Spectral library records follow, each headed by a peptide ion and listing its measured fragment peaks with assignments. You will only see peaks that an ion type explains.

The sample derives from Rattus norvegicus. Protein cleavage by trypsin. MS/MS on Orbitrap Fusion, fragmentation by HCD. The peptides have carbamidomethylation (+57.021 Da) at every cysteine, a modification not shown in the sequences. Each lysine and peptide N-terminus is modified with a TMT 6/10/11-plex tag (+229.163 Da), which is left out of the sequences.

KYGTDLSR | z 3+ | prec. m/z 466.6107
136.076, int 7 Y immonium
158.092, int 11 y1-NH3
175.119, int 35 y1
230.170, int 87 cleaved tag
245.124, int 8 y2-NH3
262.151, int 4 y2
294.218, int 14 b1^2
357.225, int 3 y3-H2O
358.209, int 4 y3-NH3
375.236, int 43 y3
375.750, int 9 b2^2
404.261, int 25 b3^2
445.779, int 4 b4-H2O^2
454.784, int 5 b4^2
460.607, int 4 p-H2O^3
490.262, int 4 y4
512.298, int 100 b5^2
568.840, int 4 b6^2
587.429, int 6 b1
648.331, int 8 y6
807.513, int 3 b3
811.394, int 14 y7
Confidence: 99%

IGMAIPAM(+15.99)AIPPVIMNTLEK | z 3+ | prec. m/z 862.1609
230.170, int 100 cleaved tag
294.181, int 19 internal-PPV
310.212, int 9 internal-PVI
315.259, int 8 a1
316.133, int 8 internal-PAM(+15.99)
343.255, int 16 b1
376.276, int 66 y1
400.276, int 13 b2
407.266, int 22 internal-IPPV
441.252, int 4 internal-PVIM
505.319, int 24 y2
531.317, int 16 b3
574.356, int 5 a4
602.354, int 56 b4
618.403, int 19 y3
685.900, int 12 y10^2
687.443, int 14 a5
715.438, int 68 b5
719.453, int 10 y4
833.494, int 13 y5
883.527, int 16 b7
964.535, int 13 y6
966.565, int 6 b8-CH4SO
1030.566, int 8 b8
1037.604, int 9 b9-CH4SO
1077.618, int 13 y7
1101.603, int 12 b9
1176.686, int 4 y8
1273.743, int 8 y9
1370.791, int 12 y10
Confidence: 90%
Close rivals: IGM(+15.99)AIPAMAIPPVIMNTLEK [5%]

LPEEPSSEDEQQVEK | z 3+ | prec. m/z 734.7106
157.097, int 4 internal-PS-CO
167.081, int 5 internal-PS-H2O
185.092, int 5 internal-PS
189.087, int 4 internal-SE-CO
199.071, int 8 internal-SE-H2O
199.107, int 5 internal-PE-CO
209.092, int 3 internal-PE-H2O
217.082, int 13 internal-SE
227.066, int 4 internal-ED-H2O
227.102, int 7 internal-PE
230.170, int 100 cleaved tag
240.098, int 14 internal-EQ-H2O
245.077, int 11 internal-ED
257.124, int 3 internal-QQ
258.108, int 3 internal-EQ
314.098, int 4 internal-SED-H2O
315.259, int 24 a1
332.108, int 5 internal-SED
343.254, int 57 b1
356.145, int 11 internal-PEE
357.721, int 3 y4-H2O^2
359.249, int 2 y1-NH3
376.276, int 51 y1
401.167, int 4 internal-EPSS
419.140, int 3 internal-SSED
440.307, int 3 b2
487.308, int 10 y2-H2O
505.319, int 54 y2
516.193, int 10 internal-PSSED
541.355, int 6 a3
569.349, int 29 b3
604.387, int 33 y3
670.397, int 17 a4
680.382, int 3 b4-H2O
698.392, int 57 b4
715.420, int 8 y4-NH3
732.445, int 10 y4
795.445, int 3 b5
843.477, int 5 y5-NH3
864.465, int 4 b6-H2O
882.477, int 7 b6
951.503, int 3 b7-H2O
969.507, int 4 b7
1070.551, int 3 a8
1098.548, int 4 b8
1213.578, int 5 b9
Confidence: 99%

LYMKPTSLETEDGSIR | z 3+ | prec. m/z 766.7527
136.076, int 4 Y immonium
158.092, int 6 y1-NH3
173.128, int 9 internal-SL-CO
175.119, int 20 y1
181.097, int 2 internal-PT-H2O
199.107, int 2 internal-PT
201.123, int 3 internal-SL
203.103, int 2 internal-ET-CO
230.170, int 100 cleaved tag
231.097, int 2 internal-ET
260.087, int 2 internal-DGS
268.129, int 6 internal-PTS-H2O
271.176, int 4 y2-NH3
286.139, int 2 internal-PTS
288.202, int 3 y2
315.259, int 16 a1
343.254, int 25 b1
375.236, int 2 y3
414.246, int 3 y4-H2O
415.230, int 2 y4-NH3
432.256, int 59 y4
478.323, int 5 a2
489.307, int 2 internal-MK
497.812, int 12 b4^2
506.317, int 21 b2
528.267, int 3 internal-PTSLE
530.255, int 3 y5-NH3
547.283, int 9 y5
596.863, int 4 b6^2
609.363, int 5 a3
637.358, int 12 b3
640.379, int 5 b7^2
676.327, int 2 y6
696.920, int 5 b8^2
761.441, int 9 b9^2
777.372, int 6 y7
906.415, int 3 y8
933.999, int 3 b12^2
994.615, int 2 b4
1019.498, int 2 y9
1106.529, int 2 y10
1286.613, int 2 y12-H2O
1304.629, int 12 y12
Confidence: 99%

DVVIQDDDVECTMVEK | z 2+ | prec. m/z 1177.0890
187.108, int 2 internal-DV-CO
215.103, int 2 internal-DV
229.118, int 2 internal-VE
230.170, int 58 cleaved tag
231.061, int 2 internal-DD
244.092, int 2 internal-QD
345.197, int 100 b1
346.088, int 5 internal-DDD
376.276, int 25 y1
416.270, int 36 a2
444.265, int 59 b2
474.146, int 5 internal-QDDD
487.309, int 2 y2-H2O
505.318, int 13 y2
515.338, int 16 a3
543.333, int 51 b3
604.387, int 7 y3
628.421, int 3 a4
656.418, int 18 b4
735.428, int 4 y4
784.474, int 3 b5
836.472, int 2 y5
899.509, int 2 b6
996.504, int 3 y6
1014.526, int 4 b7
1129.556, int 9 b8
Confidence: 99%